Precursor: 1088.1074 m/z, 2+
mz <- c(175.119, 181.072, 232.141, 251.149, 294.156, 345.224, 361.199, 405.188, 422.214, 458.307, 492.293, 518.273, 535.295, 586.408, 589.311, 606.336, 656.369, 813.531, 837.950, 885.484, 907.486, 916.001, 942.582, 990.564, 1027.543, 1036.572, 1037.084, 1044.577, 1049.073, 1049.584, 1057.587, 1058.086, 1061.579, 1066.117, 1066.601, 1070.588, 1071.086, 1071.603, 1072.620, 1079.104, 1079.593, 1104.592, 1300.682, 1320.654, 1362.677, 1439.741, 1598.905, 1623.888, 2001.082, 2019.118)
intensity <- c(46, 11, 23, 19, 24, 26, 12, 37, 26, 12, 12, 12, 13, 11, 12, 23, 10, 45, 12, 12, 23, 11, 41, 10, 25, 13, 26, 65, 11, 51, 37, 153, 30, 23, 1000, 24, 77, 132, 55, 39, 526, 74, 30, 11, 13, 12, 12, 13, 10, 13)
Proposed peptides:
#1 (carb)-HLQLAIRNDEELNKLLGR (prob. 90%)
Chemical formula: C93H159N31O29
Theoretical neutral mass: 2174.1920 Da
Cleavages seen: 14 of 17
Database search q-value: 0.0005
Residues whose order the peaks leave open: I6-R7, N8-D9, L12-N13
Peaks accounted for: y1 175.119, y2 232.141, y3 345.224, y4 458.307, y5 586.408, y7 813.531, y8 942.582, y11 1300.682, b1 181.072, b2 294.156, b3 422.214, b4 535.295, b5 606.336, b9 1104.592, b11 1362.677, b15++ 916.001, b17 2001.082, y14-NH3 1623.888, b3-NH3 405.188, b4-NH3 518.273, b5-NH3 589.311, b15-NH3++ 907.486, precursor-H2O++ 1079.104, precursor-NH3++ 1079.593

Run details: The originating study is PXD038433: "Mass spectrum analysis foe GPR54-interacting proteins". Sampled organism(s): Mus musculus. Recorded for this sample: strain: RAW264.7; material: macrophage cell line whole-cell lysate; time: 20 minutes; extract: anti-Gpr54 immunoprecipitation, on-bead tryptic digest. Digested with trypsin. Instrument used: Q Exactive. Fragmentation used: HCD.